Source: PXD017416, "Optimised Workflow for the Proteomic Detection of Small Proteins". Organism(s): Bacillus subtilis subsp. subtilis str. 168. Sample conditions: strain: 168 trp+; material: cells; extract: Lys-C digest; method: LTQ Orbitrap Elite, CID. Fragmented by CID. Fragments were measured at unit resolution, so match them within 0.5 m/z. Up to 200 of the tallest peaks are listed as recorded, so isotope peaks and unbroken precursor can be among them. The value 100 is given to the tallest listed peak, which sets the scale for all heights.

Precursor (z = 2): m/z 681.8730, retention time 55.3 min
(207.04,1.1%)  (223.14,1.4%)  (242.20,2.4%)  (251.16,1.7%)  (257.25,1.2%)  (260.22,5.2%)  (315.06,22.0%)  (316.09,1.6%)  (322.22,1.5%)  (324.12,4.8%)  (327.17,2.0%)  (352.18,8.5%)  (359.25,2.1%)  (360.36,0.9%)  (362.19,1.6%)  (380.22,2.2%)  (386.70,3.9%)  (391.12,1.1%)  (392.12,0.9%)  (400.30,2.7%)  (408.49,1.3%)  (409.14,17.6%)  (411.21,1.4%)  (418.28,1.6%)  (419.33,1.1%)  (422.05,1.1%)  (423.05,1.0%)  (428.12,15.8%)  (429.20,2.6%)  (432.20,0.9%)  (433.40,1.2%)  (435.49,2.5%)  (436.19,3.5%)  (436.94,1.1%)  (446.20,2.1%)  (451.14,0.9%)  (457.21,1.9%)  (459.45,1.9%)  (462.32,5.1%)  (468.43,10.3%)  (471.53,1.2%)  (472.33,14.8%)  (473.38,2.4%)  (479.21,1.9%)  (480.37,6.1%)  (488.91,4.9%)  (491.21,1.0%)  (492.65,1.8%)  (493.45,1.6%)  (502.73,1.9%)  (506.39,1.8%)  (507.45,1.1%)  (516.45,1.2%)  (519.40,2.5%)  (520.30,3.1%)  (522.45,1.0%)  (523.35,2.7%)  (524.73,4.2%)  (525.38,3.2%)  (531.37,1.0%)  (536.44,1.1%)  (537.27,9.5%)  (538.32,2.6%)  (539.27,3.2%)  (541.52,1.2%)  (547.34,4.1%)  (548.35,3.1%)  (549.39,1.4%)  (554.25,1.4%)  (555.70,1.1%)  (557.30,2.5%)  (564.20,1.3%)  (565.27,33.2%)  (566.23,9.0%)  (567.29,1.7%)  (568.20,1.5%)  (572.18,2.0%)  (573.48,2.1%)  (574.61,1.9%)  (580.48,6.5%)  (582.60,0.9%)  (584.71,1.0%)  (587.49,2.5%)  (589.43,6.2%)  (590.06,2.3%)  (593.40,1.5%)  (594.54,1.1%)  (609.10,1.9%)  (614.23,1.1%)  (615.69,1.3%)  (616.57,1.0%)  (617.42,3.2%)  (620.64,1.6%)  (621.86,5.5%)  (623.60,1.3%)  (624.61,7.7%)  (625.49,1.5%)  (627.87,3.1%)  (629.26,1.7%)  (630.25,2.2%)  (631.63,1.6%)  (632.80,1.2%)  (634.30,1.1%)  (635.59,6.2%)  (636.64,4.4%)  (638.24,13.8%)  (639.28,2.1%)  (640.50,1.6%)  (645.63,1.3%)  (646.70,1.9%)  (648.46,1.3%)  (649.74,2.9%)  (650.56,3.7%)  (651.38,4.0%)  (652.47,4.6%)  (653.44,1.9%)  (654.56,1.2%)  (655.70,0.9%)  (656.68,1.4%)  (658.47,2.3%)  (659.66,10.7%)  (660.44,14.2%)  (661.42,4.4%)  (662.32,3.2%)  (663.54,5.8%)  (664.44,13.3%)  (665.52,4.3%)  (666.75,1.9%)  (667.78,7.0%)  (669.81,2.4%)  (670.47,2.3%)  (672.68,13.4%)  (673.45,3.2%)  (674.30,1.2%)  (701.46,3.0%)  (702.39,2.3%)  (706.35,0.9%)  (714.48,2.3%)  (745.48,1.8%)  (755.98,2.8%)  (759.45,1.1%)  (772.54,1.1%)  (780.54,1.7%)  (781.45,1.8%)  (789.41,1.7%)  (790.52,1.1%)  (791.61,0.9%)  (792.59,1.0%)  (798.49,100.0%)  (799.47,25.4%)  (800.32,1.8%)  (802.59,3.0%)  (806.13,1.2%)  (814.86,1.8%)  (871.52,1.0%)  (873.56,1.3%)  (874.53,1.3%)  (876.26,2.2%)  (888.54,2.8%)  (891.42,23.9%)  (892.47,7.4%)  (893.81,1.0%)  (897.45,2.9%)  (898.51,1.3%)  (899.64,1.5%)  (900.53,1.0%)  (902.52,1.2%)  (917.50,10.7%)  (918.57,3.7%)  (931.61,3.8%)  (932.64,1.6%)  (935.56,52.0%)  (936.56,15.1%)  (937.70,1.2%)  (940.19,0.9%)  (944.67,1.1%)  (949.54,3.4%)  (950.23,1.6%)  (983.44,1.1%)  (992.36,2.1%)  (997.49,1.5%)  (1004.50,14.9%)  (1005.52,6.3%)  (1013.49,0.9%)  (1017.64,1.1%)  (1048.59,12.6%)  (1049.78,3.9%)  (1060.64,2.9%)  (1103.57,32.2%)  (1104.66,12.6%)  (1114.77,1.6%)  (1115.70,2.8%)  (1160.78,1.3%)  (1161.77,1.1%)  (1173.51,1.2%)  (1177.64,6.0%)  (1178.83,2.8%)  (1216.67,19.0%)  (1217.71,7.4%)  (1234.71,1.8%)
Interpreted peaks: 260.22 [y2 +IK]; 359.25 [y3 +V]; 472.33 [y4 +I]; 587.49 [y5 +D]; 701.46 [y6 +N]; 798.49 [y7 +P]; 935.56 [y8 +H]; 468.43 [y8²⁺]; 1048.59 [y9 +I]; 1177.64 [y10 +E]; 315.06 [b3 +[Carbamidomethyl]-GAE]; 428.12 [b4 +I]; 565.27 [b5 +H]; 891.42 [b8 +PND]; 1004.50 [b9 +I]; 1103.57 [b10 +V]; 1216.67 [b11 +I]; 242.20 [y2-H2O]; 917.50 [y8-H2O]; 547.34 [b5-H2O]; 537.27 [a5]; 672.68 [prec-H2O²⁺]; 429.20 [b4 isotope]; 473.38 [y4 isotope]; 566.23 [b5 isotope]; 799.47 [y7 isotope]; 892.47 [b8 isotope]; 936.56 [y8 isotope]; 1005.52 [b9 isotope]; 1049.78 [y9 isotope]; 1104.66 [b10 isotope]; 1178.83 [y10 isotope]; 1217.71 [b11 isotope]
Leading candidate: [Carbamidomethyl]-GAEIHPNDIVIK (prob. 90%)
Modified residues: carbamidomethylation on the N-terminus
Calculated mass: 1361.7303 Da
Mass error: +0.8 ppm
Cleavages seen: 10 of 11
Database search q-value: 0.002
Source protein: (R,R)-butanediol dehydrogenase (bdhA, O34788)
Taxon: Bacillus subtilis
Measured neutral mass: 1361.731 Da
Order not fixed by the main ion series: G1-A2